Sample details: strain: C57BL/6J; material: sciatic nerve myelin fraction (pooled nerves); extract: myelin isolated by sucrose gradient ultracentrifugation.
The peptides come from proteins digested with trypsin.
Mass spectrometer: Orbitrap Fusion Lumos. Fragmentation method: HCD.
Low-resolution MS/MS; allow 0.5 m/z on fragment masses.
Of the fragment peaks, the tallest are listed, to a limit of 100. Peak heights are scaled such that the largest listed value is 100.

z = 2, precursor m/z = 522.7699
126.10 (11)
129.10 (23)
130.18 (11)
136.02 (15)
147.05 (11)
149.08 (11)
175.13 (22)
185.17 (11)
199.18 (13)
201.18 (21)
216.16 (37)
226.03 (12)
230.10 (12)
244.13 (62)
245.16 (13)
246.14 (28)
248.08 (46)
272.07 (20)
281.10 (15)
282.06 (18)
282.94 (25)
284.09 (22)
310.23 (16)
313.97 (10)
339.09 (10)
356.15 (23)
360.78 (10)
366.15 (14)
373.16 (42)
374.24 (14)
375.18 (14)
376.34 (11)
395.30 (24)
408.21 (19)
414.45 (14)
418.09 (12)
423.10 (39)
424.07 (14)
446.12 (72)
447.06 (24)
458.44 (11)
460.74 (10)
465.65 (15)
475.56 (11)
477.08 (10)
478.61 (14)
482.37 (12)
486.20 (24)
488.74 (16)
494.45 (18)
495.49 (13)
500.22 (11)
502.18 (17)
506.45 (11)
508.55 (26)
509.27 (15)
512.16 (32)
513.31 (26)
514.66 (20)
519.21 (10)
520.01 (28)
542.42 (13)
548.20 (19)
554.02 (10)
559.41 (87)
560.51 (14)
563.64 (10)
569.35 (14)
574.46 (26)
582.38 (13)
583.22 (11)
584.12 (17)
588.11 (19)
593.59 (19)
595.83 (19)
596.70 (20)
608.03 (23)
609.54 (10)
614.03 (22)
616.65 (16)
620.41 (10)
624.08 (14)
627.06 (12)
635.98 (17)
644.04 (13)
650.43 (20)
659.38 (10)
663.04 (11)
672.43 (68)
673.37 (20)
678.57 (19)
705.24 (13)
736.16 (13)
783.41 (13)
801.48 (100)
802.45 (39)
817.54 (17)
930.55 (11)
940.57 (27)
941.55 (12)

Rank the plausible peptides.
NEELLAEAR, 99%

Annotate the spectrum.
y1: 175.13
a2: 216.16
b2-H2O: 226.03
b2: 244.13
y2: 246.14
b3-NH3: 356.15
b3: 373.16
b3 13C: 374.24
y3: 375.18
y4: 446.12
y4 13C: 447.06
b4: 486.20
y5: 559.41
y5 13C: 560.51
y6: 672.43
y6 13C: 673.37
y7: 801.48
y7 13C: 802.45
y8: 930.55